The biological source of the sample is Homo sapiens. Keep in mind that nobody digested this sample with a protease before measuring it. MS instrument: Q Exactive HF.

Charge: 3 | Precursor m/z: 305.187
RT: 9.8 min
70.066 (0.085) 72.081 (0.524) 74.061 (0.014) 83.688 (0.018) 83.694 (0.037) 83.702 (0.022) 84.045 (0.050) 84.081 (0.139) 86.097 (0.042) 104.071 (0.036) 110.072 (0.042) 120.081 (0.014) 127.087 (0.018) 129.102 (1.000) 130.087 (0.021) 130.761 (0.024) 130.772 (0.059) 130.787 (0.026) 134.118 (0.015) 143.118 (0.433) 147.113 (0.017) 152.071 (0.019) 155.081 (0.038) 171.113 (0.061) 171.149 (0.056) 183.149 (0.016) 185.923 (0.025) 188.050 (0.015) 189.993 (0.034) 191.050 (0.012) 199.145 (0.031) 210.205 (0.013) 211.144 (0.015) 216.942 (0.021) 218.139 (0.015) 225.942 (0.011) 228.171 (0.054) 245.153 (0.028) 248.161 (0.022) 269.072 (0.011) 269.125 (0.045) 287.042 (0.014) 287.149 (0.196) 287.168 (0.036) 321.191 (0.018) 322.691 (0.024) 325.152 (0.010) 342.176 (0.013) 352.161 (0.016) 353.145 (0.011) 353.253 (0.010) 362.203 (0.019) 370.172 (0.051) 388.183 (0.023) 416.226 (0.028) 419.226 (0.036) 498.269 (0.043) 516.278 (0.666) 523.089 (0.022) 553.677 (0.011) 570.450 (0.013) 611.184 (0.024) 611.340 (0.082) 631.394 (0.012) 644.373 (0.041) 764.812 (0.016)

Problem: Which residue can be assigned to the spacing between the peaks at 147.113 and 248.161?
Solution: Difference 101.048, in line with threonine (T) (residue mass 101.048).

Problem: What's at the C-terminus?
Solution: K = lysine.

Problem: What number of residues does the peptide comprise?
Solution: It has 9 residues.

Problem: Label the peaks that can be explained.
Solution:
mz,ion
147.113,y1 +K
74.061,y1++
248.161,y2 +T
362.203,y3 +N
419.226,y4 +G
516.278,y5 +P
644.373,y6 +K
322.691,y6++
171.113,b2 +AV
129.102,y1-H2O
130.087,y1-NH3
498.269,y5-H2O
143.118,a2
127.087,internal PG-CO
155.081,internal PG
171.149,internal VV-CO
199.145,internal VV
228.171,internal VK
269.125,internal PGN
370.172,internal PGNT
70.066,imm. P
72.081,imm. V
84.081,imm. K-NH3

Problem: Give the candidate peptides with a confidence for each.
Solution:
- AVVKPGNTK, probability 99%

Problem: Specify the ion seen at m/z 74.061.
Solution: Peak m/z 74.061 -> y1++: the last residue (K), charge 2+.

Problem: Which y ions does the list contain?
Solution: y1, y2, y3, y4, y5 and y6.

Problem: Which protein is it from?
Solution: F-box only protein 34 (FBXO34, Q9NWN3), residues 109 to 117.

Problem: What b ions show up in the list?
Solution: b2.